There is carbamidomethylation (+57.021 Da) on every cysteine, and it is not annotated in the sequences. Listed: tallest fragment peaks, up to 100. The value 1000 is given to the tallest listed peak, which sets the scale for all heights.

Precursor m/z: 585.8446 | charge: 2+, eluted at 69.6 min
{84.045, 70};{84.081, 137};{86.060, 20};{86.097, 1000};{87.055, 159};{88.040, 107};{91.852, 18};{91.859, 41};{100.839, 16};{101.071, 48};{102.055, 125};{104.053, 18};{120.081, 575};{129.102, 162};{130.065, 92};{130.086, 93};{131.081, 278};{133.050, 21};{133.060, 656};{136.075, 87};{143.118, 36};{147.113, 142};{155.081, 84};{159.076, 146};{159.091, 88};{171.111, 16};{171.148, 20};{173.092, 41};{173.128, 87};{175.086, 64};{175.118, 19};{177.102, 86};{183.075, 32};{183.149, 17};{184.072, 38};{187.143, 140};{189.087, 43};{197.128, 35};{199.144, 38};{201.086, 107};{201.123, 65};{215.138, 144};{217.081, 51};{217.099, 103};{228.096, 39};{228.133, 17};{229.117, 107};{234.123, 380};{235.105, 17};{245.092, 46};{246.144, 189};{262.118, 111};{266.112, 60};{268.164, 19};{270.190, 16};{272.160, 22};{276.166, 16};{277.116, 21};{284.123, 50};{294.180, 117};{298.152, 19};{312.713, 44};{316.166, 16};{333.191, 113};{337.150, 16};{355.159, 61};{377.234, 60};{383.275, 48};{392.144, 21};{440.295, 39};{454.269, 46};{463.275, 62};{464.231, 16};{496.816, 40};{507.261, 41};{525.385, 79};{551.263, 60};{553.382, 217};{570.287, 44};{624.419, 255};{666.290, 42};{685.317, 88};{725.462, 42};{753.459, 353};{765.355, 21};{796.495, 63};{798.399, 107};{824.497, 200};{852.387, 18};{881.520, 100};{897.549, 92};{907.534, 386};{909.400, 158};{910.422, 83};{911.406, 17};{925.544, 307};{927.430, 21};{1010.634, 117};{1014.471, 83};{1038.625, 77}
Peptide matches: {"RLIGIAEATLN": 0.99}
Modified residues: none | Precursor error: -1.9 ppm | Species: Saccharomyces cerevisiae
What each peak is: 133.06: y1 +N | 246.14: y2 +L | 270.19: b2 +RL | 383.28: b3 +I | 440.30: b4 +G | 553.38: b5 +I | 624.42: b6 +A | 312.71: b6++ | 753.46: b7 +E | 377.23: b7++ | 824.50: b8 +A | 925.54: b9 +T | 463.28: b9++ | 1038.63: b10 +L | 228.13: y2-H2O | 229.12: y2-NH3 | 907.53: b9-H2O | 454.27: b9-H2O++ | 525.39: a5 | 725.46: a7 | 897.55: a9 | 1010.63: a10 | 84.05: immonium E-H2O | 86.10: immonium L/I | 87.06: immonium N | 102.06: immonium E

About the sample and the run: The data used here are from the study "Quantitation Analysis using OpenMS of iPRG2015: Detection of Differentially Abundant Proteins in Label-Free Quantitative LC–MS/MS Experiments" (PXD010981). The sample analysed here came from Saccharomyces cerevisiae. The sample: strain: S288c (ATCC 204508); material: tryptic digest of whole cells with spiked-in protein digests; spike-in mixture: sample 1. Proteolysis: trypsin. Note that the data were acquired on Q Exactive with HCD fragmentation.